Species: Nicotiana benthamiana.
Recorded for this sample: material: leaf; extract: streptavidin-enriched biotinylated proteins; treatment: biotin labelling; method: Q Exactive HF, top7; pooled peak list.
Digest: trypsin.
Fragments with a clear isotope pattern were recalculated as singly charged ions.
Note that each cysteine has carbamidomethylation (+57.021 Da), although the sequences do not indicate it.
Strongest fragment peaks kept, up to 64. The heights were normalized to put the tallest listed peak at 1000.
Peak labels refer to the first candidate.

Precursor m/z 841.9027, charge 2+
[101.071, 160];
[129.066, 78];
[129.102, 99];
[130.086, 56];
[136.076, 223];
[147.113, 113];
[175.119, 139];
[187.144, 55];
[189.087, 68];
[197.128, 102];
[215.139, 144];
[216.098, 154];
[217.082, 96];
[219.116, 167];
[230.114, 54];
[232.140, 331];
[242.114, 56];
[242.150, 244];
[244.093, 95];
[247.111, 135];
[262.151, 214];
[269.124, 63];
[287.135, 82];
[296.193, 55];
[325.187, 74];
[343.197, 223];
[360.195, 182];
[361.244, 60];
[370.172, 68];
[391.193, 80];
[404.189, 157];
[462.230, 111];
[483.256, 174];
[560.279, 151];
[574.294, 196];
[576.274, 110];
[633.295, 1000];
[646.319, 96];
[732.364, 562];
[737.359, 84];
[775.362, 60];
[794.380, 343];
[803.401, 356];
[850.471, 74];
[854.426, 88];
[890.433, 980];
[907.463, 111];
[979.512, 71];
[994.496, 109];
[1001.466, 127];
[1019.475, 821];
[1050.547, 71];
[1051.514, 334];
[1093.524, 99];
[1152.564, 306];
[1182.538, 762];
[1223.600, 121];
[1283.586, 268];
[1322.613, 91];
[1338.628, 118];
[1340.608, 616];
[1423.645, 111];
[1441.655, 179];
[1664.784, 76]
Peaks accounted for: y1 +R at 175.119, y2 +G at 232.140, y4 +GN[+0.9840] at 404.189, y6 +GL at 574.294, y7 +Y at 737.359, y8 +G at 794.380, y9 +L at 907.463, y10 +S at 994.496, y11 +G at 1051.514, y12 +T at 1152.564, y13 +A at 1223.600, y14 +D at 1338.628, y9-NH3 at 890.433, internal-ATG at 230.114, Imm-Y at 136.076
Putative peptide: SKQ[+0.9840]DATGSLGYGLGN[+0.9840]GR
Conf.: highly likely
Not ruled out: SKQDATGSLGYGLGN[+0.9840]GR with an M+1 precursor - less likely
A deamidated peptide is hard to tell from a heavier isotope of the unmodified one.
Backbone bonds with an ion: 12 of 16; Protein: Heterogeneous nuclear ribonucleoprotein 1 (LOC107804838, A0A1S4B641); Neutral mass: 1681.791 Da; Residues whose order the peaks leave open: S1-Q3, G12-L13, G14-N15